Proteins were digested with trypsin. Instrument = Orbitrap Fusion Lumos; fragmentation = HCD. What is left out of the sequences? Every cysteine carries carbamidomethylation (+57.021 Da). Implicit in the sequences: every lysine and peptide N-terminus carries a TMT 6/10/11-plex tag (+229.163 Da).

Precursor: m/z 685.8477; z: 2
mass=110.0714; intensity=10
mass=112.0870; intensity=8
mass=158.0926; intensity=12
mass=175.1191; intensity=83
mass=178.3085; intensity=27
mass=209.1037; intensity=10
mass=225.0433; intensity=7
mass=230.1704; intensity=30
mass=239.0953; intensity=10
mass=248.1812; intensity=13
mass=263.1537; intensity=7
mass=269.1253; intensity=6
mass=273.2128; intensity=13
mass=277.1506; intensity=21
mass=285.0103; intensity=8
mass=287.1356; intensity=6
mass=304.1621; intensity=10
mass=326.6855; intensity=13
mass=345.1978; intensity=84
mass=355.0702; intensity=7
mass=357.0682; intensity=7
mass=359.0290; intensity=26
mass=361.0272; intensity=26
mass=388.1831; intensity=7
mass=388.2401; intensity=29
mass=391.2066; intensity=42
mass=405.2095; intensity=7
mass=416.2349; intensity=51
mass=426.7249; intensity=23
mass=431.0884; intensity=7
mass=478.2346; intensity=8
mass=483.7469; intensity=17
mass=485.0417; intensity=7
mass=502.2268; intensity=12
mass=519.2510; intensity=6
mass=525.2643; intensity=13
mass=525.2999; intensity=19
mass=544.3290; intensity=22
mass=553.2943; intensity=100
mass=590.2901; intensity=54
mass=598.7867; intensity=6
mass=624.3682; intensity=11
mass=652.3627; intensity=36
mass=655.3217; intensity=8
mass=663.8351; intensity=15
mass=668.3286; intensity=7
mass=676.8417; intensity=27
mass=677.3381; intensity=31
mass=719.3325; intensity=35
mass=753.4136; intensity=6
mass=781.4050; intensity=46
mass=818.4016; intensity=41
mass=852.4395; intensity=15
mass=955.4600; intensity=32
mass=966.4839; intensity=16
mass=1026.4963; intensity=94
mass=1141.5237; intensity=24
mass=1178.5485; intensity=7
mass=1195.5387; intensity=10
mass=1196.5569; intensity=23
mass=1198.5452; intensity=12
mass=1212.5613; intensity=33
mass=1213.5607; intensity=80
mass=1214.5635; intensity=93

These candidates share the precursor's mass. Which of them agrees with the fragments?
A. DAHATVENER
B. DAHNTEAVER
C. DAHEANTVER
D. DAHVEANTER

Select D (DAHVEANTER).

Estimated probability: 0.99
Labelled peaks: 110.0714 = imm. H, 112.0870 = imm. R-NH3, 158.0926 = y1-NH3, 175.1191 = y1, 209.1037 = AH internal, 230.1704 = tag ion, 287.1356 = y2-NH3, 304.1621 = y2, 345.1978 = b1, 388.1831 = y3-NH3, 388.2401 = a2, 391.2066 = b5^2+, 405.2095 = y3, 416.2349 = b2, 426.7249 = b6^2+, 478.2346 = y8^2+, 483.7469 = b7^2+, 502.2268 = y4-NH3, 519.2510 = y4, 525.2643 = b8-H2O^2+, 525.2999 = a3, 553.2943 = b3, 590.2901 = y5, 598.7867 = b9^2+, 624.3682 = a4, 652.3627 = b4, 676.8417 = parent-H2O^2+, 677.3381 = parent-NH3^2+, 719.3325 = y6, 753.4136 = a5, 781.4050 = b5, 818.4016 = y7, 852.4395 = b6, 955.4600 = y8, 966.4839 = b7, 1026.4963 = y9